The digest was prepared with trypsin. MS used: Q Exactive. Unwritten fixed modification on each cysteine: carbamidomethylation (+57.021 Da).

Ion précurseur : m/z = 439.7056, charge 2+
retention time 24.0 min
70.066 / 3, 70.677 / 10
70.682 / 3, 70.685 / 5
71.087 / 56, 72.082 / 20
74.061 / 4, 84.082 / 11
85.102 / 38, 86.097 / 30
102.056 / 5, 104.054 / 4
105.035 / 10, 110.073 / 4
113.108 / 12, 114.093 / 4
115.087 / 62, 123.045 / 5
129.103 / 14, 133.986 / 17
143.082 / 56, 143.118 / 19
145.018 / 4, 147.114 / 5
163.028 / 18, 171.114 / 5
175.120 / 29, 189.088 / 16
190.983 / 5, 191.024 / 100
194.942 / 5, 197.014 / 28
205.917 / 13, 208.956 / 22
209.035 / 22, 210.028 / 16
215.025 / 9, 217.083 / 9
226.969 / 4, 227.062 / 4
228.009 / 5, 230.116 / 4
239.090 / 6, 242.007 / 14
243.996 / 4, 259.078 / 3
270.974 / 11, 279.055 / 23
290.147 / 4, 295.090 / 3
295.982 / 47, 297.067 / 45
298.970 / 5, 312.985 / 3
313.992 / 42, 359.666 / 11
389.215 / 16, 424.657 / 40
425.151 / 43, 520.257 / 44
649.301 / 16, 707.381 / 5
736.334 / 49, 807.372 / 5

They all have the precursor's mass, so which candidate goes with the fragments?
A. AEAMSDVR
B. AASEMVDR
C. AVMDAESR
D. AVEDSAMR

B, which is AASEMVDR. For the b and y ions, the match counts are 3 for A, 9 for B, 3 for C and 3 for D.

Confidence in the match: firm, 99%
Marked peaks: 115.087 a2, 143.082 b2, 736.334 y6, 520.257 y4, 175.120 y1, 72.082 V immonium, 389.215 y3, 649.301 y5, 359.666 y6-H2O 2+, 807.372 y7, 102.056 E immonium, 290.147 y2, 230.116 b3, 104.054 M immonium